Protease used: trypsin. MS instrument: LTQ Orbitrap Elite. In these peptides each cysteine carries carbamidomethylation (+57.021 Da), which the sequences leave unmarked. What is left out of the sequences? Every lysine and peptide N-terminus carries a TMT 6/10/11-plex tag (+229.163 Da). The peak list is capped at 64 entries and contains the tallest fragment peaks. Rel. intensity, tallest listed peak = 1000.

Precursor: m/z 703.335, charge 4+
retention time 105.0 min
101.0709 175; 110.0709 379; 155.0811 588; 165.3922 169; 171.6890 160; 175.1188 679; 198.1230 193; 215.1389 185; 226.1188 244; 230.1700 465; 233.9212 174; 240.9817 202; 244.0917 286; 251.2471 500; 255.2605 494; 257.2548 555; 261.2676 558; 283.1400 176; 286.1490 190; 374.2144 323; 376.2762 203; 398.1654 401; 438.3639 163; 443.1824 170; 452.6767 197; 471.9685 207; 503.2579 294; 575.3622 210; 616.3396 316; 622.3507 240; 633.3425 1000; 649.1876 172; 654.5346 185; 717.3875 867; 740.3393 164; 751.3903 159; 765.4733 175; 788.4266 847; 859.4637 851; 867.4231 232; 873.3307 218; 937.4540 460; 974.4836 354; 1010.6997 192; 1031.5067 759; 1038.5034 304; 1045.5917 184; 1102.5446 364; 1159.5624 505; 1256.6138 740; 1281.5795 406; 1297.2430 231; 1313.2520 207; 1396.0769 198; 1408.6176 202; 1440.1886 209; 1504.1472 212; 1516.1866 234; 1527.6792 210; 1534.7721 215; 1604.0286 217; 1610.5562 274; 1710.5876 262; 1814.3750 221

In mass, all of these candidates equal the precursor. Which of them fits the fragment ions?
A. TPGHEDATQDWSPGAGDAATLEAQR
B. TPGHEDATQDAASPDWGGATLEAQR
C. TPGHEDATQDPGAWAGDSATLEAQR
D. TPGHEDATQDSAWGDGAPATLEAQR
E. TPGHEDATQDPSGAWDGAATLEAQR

Candidate A: TPGHEDATQDWSPGAGDAATLEAQR. For the b and y ions, the match counts are 17 for A, 11 for B, 11 for C, 11 for D and 13 for E.

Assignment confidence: firm
Assignments: 101.0709 immonium Q | 110.0709 immonium H | 155.0811 internal-PG | 175.1188 y1 | 215.1389 internal-TL | 226.1188 internal-PGA | 230.1700 whole tag | 244.0917 internal-QD | 283.1400 internal-PGAG | 286.1490 y2-17 | 374.2144 y3 | 398.1654 internal-PGAGD | 503.2579 y4 | 616.3396 y5 | 622.3507 b4 | 717.3875 y6 | 751.3903 b5 | 788.4266 y7 | 859.4637 y8 | 937.4540 b7 | 974.4836 y9 | 1031.5067 y10 | 1038.5034 b8 | 1102.5446 y11 | 1159.5624 y12 | 1256.6138 y13 | 1281.5795 b10